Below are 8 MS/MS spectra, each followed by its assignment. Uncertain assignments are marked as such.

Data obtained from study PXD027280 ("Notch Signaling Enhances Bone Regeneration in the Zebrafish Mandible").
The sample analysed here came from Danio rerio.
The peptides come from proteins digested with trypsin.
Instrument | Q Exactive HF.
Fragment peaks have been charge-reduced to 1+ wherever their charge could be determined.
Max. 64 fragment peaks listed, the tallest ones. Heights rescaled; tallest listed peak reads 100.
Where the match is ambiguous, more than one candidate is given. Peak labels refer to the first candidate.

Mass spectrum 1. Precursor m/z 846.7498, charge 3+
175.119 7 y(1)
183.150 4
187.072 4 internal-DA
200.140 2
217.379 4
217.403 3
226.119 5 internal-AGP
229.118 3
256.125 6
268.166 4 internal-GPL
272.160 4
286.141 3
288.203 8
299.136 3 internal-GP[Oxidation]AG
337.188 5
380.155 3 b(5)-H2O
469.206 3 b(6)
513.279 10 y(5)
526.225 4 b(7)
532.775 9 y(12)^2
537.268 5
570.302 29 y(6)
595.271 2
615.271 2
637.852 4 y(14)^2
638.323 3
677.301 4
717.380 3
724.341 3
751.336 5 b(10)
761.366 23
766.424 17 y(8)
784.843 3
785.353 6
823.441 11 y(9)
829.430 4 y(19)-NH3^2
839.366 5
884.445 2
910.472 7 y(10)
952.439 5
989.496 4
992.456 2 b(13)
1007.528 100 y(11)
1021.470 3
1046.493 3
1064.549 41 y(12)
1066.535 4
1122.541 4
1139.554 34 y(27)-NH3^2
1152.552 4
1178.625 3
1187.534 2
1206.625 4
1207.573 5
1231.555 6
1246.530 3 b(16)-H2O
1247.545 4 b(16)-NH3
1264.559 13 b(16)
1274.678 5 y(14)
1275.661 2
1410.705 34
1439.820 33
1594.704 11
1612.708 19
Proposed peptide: GDAGPAGPAGP[Oxidation]AGNTGPLGPSGPVGPP[Oxidation]GAR, speculative
Measured neutral mass: 2537.228 Da

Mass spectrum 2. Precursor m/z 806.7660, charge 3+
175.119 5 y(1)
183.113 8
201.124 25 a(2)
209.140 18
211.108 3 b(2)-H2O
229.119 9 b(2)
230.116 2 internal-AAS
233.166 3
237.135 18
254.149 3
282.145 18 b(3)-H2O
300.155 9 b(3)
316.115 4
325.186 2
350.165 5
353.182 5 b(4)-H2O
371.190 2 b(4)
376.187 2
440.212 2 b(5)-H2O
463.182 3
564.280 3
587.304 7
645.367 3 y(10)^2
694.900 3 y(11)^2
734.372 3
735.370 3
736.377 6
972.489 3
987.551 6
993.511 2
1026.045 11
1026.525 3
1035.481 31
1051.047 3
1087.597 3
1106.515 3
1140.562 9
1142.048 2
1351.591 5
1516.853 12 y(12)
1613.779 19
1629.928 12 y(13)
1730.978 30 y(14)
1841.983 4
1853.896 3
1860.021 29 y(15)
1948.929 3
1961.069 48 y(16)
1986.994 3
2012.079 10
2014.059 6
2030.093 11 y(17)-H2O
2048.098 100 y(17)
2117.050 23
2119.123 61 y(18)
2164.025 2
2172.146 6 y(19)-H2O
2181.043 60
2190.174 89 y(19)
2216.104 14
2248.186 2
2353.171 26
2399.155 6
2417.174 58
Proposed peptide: EVAASTETIQVSK[Carbamidomethyl]TELTELRR, tentative; else EVAASTETIQVSKTE[Carbamidomethyl]LTELRR, speculative; else EVAASTETIQVSKTELTE[Carbamidomethyl]LRR, speculative
Localization is not certain.
Measured neutral mass: 2417.276 Da

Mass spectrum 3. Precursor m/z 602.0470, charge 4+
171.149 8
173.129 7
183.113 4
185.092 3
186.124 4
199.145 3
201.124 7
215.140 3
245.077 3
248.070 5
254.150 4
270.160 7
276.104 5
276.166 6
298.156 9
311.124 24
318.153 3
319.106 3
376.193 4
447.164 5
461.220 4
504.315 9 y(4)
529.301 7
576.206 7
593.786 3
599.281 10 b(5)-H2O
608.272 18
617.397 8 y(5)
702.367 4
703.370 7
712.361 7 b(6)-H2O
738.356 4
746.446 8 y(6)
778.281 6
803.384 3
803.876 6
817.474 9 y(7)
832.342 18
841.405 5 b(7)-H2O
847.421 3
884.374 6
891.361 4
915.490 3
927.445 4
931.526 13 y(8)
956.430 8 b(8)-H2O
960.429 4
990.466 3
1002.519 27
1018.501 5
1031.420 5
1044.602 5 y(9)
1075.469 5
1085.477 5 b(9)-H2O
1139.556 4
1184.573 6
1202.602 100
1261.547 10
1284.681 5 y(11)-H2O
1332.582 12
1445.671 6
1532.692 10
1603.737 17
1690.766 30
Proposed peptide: ETTERLEDEEEINAELTAK[Carbamidomethyl]K, speculative; else ETTERLEDEEEINAELTAKK[Carbamidomethyl], speculative
Localization is not certain.
Measured neutral mass: 2404.159 Da

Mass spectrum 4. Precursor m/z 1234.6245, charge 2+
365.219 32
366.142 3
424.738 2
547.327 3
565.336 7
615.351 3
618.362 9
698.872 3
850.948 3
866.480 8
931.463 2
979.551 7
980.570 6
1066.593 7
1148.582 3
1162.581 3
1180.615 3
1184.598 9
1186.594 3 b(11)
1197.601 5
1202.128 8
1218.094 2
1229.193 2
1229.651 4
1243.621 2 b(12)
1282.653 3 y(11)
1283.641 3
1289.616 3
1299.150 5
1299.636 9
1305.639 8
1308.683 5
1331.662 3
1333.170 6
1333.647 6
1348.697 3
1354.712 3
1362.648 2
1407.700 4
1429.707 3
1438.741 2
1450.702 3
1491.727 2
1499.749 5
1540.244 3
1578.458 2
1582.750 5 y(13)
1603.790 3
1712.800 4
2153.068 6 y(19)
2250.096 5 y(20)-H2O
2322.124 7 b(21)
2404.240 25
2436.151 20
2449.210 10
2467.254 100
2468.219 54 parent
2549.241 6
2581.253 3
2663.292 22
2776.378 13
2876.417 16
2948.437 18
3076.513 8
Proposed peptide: SIN[Deamidated]PLGGFVHYGEVTNDFLM[Oxidation]LK, speculative; else SINPLGGFVHYGEVTNDFLM[Oxidation]LK selected as M+1, speculative
Either deamidation, or the instrument picked a heavier isotope.
Measured neutral mass: 2467.234 Da

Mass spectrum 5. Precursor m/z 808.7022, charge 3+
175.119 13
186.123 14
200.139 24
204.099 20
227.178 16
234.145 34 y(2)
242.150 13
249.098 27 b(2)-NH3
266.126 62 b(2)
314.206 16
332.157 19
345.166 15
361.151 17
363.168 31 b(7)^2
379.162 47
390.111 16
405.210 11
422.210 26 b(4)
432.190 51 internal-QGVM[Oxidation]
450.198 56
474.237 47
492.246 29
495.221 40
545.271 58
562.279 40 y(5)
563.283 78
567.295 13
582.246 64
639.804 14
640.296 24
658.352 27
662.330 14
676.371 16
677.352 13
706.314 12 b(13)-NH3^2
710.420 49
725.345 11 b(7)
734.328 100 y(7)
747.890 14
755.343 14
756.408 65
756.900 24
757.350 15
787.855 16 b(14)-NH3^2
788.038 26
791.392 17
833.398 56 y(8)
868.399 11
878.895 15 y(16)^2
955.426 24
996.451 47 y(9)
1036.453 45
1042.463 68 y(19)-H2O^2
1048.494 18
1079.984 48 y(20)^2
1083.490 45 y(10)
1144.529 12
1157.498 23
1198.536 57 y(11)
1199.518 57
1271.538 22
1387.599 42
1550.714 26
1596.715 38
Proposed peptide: HQGVM[Oxidation]VGM[Carbamidomethyl]GQKDSYVGDEAQSK, tentative; else HQGVM[Oxidation]VGMGQK[Carbamidomethyl]DSYVGDEAQSK, speculative
Localization is not certain.
Measured neutral mass: 2423.085 Da

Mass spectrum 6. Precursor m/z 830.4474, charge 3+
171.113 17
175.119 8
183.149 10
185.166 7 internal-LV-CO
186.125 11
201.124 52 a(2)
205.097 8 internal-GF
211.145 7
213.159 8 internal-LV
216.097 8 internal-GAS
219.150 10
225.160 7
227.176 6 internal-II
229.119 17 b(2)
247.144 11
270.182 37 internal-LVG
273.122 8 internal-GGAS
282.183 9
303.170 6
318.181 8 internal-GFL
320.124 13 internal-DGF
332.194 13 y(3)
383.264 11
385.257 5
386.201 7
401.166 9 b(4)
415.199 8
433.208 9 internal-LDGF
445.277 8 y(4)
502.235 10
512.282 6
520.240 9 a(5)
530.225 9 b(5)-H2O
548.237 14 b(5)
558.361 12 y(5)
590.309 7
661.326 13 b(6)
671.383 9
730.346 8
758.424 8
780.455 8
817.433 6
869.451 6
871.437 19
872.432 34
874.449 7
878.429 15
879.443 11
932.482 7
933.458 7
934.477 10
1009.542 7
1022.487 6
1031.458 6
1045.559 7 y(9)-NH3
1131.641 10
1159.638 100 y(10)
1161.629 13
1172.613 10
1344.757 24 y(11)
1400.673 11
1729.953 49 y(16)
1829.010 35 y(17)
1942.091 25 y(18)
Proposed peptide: DLDGFLVGGASLK[Carbamidomethyl]PEFIDIINAK, tentative
Measured neutral mass: 2488.320 Da

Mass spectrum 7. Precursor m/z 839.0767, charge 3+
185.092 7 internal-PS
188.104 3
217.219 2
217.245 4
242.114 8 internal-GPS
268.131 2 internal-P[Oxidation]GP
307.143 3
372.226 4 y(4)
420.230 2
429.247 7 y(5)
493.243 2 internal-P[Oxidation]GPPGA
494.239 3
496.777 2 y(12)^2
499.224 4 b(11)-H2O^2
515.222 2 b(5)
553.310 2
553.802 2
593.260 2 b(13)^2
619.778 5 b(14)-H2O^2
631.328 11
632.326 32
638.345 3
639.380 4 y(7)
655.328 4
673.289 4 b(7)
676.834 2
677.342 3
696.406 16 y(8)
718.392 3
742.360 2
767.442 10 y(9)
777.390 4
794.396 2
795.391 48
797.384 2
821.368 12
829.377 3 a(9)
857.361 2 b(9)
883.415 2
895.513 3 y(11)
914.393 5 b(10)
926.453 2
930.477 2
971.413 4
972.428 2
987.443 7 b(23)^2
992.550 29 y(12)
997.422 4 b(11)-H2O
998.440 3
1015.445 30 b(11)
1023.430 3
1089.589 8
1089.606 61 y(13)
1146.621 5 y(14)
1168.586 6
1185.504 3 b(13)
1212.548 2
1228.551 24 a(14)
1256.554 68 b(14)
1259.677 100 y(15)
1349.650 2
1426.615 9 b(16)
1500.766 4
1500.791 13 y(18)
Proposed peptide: GDRGETGPSGTP[Oxidation]GAP[Oxidation]GPPGAAGPIGPAGK, fair
Measured neutral mass: 2514.208 Da

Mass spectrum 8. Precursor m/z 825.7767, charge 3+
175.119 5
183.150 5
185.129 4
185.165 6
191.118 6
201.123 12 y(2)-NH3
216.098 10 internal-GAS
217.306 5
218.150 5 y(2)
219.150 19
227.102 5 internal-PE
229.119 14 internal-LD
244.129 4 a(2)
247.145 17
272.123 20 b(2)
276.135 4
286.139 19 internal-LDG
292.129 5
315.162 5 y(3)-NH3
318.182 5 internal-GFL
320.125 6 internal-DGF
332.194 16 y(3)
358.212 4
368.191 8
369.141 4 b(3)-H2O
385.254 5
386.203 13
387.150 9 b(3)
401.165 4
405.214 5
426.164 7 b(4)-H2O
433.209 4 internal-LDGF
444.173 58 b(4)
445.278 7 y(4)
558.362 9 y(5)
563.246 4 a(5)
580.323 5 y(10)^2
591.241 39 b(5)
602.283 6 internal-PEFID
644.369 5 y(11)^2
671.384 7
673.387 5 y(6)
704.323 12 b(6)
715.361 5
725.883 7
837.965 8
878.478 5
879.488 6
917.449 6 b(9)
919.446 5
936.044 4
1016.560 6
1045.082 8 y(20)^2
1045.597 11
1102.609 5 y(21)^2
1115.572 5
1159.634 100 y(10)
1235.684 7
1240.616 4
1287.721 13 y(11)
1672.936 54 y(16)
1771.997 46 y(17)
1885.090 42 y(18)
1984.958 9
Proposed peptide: [Carbamyl]-DLDGFLVGGASLKPEFIDIINAK, good
Modified residues: carbamylation on the N-terminus | Mass error: +1.0 ppm | Measured neutral mass: 2474.308 Da | Residues whose order the peaks leave open: D1-L2, A10-L12, P14-I17, A22-K23